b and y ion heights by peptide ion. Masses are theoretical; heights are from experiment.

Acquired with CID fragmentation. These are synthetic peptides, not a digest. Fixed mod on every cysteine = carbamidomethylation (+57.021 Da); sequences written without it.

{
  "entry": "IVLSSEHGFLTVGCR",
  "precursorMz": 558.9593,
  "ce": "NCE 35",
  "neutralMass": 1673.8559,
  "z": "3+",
  "peaks": {"970.499": [0.010, "b9"], "781.393": [0.040, "y14++"], "731.859": [1.000, "y13++"], "705.371": [0.020, "y6"], "675.317": [0.120, "y12++"], "642.353": [0.050, "b12++"], "631.801": [0.030, "y11++"], "592.287": [0.060, "y5"], "542.295": [0.040, "b10++"], "491.239": [0.030, "y4"], "485.753": [0.020, "b9++"], "392.171": [0.080, "y3"], "213.160": [0.060, "b2"]}
}

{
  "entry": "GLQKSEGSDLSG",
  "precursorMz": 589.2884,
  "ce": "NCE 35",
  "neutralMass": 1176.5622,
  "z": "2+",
  "peaks": {"1015.505": [0.460, "b10"], "1007.464": [0.060, "y10"], "902.421": [0.200, "b9"], "879.405": [0.170, "y9"], "787.394": [0.150, "b8"], "751.310": [0.110, "y8"], "700.362": [0.090, "b7"], "664.278": [0.050, "y7"], "643.341": [0.250, "b6"], "560.778": [0.020, "y11++"], "551.772": [1.000, "b11++"], "535.236": [0.180, "y6"], "514.298": [0.070, "b5"], "508.256": [0.390, "b10++"], "504.236": [0.420, "y10++"], "478.214": [0.070, "y5"], "451.714": [0.060, "b9++"], "427.266": [0.070, "b4"], "391.182": [0.060, "y4"], "299.171": [0.090, "b3"], "276.155": [0.040, "y3"], "171.113": [0.010, "b2"]}
}

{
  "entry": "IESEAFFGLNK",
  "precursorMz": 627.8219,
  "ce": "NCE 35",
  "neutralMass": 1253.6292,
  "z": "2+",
  "peaks": {"1141.552": [0.060, "y10"], "1108.531": [0.030, "b10"], "1012.510": [1.000, "y9"], "994.488": [0.090, "b9"], "925.478": [0.090, "y8"], "881.404": [0.030, "b8"], "824.383": [0.080, "b7"], "796.435": [0.240, "y7"], "725.398": [0.290, "y6"], "677.314": [0.100, "b6"], "578.330": [0.230, "y5"], "571.280": [0.010, "y10++"], "530.246": [0.070, "b5"], "506.759": [0.030, "y9++"], "459.209": [0.040, "b4"], "431.261": [0.170, "y4"], "398.721": [0.020, "y7++"], "374.240": [0.020, "y3"], "330.166": [0.030, "b3"], "261.156": [0.050, "y2"], "243.134": [0.210, "b2"]}
}